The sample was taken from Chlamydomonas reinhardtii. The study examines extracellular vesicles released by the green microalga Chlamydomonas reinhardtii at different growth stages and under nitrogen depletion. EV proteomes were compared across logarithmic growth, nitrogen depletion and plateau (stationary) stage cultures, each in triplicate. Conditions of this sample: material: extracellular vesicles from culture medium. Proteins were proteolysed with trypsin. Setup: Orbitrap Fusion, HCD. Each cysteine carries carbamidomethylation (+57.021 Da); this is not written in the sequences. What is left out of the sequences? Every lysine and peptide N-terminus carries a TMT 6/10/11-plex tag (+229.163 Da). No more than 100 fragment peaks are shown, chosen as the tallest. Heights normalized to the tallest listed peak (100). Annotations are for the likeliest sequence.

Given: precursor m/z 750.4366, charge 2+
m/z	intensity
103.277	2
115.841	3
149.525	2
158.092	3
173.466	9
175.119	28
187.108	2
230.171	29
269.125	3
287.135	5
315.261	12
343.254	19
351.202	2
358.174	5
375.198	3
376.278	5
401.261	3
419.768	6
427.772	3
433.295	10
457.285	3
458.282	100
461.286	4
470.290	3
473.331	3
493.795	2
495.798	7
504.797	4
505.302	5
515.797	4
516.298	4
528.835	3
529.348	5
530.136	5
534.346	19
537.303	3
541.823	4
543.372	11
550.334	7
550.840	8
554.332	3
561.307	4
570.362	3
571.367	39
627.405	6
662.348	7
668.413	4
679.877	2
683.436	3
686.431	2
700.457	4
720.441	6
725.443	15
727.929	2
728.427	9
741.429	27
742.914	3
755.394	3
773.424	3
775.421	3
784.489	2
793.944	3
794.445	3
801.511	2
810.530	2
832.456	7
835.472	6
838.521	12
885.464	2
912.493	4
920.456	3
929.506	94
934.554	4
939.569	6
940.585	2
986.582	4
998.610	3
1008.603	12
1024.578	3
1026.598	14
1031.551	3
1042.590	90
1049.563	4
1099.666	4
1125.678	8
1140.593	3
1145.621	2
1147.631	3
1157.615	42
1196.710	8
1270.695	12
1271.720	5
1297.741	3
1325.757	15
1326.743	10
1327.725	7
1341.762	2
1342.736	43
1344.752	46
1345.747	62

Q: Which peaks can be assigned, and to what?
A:
- 158.09: y1-NH3
- 175.12: y1
- 187.11: SV internal
- 230.17: tag ion
- 287.14: y2-NH3
- 315.26: a1
- 343.25: b1
- 358.17: y3-NH3
- 375.20: y3
- 458.28: b2
- 543.37: a3
- 561.31: y5
- 571.37: b3
- 662.35: y6
- 668.41: b4
- 725.44: b5
- 741.43: p-H2O²⁺
- 775.42: y7
- 810.53: a6
- 832.46: y8
- 838.52: b6
- 912.49: y9-NH3
- 929.51: y9
- 939.57: b7
- 998.61: a8
- 1008.60: b8-H2O
- 1024.58: y10-H2O
- 1026.60: b8
- 1042.59: y10
- 1125.68: b9
- 1140.59: y11-NH3
- 1157.62: y11
- 1196.71: b10
- 1325.76: b11

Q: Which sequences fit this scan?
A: LDLPGLTSVAER (0.99)